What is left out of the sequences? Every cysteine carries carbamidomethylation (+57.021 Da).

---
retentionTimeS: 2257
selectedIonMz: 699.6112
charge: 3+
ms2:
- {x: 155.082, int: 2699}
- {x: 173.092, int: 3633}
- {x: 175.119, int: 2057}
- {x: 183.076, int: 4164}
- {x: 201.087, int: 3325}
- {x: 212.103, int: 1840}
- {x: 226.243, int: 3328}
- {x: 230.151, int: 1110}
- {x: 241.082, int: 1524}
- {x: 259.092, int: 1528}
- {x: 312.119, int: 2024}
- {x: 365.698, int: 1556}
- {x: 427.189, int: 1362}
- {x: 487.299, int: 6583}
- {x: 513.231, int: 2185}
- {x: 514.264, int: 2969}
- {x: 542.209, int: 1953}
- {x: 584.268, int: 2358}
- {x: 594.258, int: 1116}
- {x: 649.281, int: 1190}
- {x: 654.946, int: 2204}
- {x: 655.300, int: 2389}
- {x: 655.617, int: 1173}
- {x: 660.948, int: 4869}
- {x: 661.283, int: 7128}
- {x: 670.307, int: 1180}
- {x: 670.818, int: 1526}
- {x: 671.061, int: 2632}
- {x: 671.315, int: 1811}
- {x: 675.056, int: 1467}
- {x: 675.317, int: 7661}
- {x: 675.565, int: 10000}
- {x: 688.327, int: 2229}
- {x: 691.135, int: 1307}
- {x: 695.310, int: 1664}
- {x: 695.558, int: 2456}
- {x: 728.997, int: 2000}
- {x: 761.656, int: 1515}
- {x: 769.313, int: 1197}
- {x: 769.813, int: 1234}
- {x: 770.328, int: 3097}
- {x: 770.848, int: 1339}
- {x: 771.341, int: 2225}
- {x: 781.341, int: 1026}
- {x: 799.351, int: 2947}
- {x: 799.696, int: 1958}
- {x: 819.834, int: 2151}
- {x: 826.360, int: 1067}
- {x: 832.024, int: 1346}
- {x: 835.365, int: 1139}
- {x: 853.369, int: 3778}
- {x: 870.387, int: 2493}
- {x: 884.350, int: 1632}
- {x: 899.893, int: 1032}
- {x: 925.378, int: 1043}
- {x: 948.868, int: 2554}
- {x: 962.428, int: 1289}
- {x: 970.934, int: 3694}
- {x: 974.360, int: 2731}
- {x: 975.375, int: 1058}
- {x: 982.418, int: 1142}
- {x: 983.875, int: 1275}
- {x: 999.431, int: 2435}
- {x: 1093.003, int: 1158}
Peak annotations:
* 513.231 = y4
* 584.268 = y5
* 655.300 = y6
* 770.328 = y7
* 769.313 = y13++
* 819.834 = y14++
* 884.350 = y15++
* 948.868 = y16++
* 201.087 = b2
* 688.327 = b6
* 853.369 = y8-H3PO4
* 427.189 = y8-H3PO4++
* 982.418 = y9-H3PO4
* 770.848 = y14-H3PO4++
* 835.365 = y15-H3PO4++
* 899.893 = y16-H3PO4++
* 975.375 = y17-H2O++
* 183.076 = b2-H2O
* 312.119 = b3-H2O
* 542.209 = b5-H2O
* 670.307 = b6-H2O
* 799.351 = b7-H2O
* 870.387 = b8-H2O
* 999.431 = b9-H2O
* 974.360 = b17-H2O++
* 173.092 = a2
* 769.813 = y13++ 13C
Match: EAEETKEAEET(+79.97)DAAHDEL (confidence 95%)
Mods: phosphorylation on T11 | Calculated monoisotopic mass: 2095.8107 Da | Precursor error: +0.5 ppm | Share of listed intensity explained: 39% | Bonds covered: 9 of 17 | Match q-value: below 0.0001 | Measured neutral mass: 2095.812 Da | Order not fixed by the main ion series: E1-A2, E7-T11, H15-L18

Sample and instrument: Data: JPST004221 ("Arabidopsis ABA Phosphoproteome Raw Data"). The sample comes from Arabidopsis thaliana. Experimental condition: strain: Col-0; genotype: wild type; material: root; treatment: abscisic acid (ABA); dose: 50 µM; time: 0 min; extract: phosphopeptide enrichment (HAMMOC). Cleavage enzyme: trypsin. Instrument = Q Exactive; fragmentation = HCD.